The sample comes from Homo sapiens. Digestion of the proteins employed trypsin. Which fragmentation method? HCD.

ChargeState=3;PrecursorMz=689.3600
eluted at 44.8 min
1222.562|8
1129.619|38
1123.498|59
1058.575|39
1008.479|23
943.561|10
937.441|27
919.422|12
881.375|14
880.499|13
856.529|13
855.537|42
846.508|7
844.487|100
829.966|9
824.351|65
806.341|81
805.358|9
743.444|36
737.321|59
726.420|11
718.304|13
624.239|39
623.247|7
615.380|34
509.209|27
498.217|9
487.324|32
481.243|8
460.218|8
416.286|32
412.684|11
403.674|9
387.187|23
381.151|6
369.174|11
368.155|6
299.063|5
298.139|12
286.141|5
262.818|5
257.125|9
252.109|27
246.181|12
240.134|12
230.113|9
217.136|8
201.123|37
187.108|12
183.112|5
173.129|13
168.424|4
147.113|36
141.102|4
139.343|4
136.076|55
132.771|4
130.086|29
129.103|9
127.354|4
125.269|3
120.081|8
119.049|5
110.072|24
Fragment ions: y1 +K (147.11) | y2 +V (246.18) | y4 +GL (416.29) | y5 +A (487.32) | y6 +Q (615.38) | y7 +Q (743.44) | y8 +T (844.49) | y9 +V (943.56) | y10 +D (1058.58) | y11 +A (1129.62) | b2 +HN (252.11) | b3 +E (381.15) | b4 +Q (509.21) | b5 +N[+0.9840] (624.24) | b6 +L (737.32) | b7 +S (824.35) | b7^2+ (412.68) | b8 +L (937.44) | b9 +A (1008.48) | b10 +D (1123.50) | b11 +V (1222.56) | y1-H2O (129.10) | y1-NH3 (130.09) | y7-NH3 (726.42) | b7-H2O (806.34) | b7-H2O^2+ (403.67) | b8-H2O (919.42) | b8-H2O^2+ (460.22) | LS-CO internal (173.13) | LS-H2O internal (183.11) | LS internal (201.12) | TQ internal (230.11) | QQ internal (257.13) | ADV internal (286.14) | SLAD internal (387.19) | imm. H (110.07)
Potential peptides:
1) HNEQN[+0.9840]LSLADVTQQAGLVK [90%]
Modified residues: deamidation on N5; Calculated monoisotopic mass: 2065.0440 Da; Protein match: Receptor-type tyrosine-protein phosphatase-like N (PTPRN, Q16849); Protein positions: 520-538; Protein's organism: Homo sapiens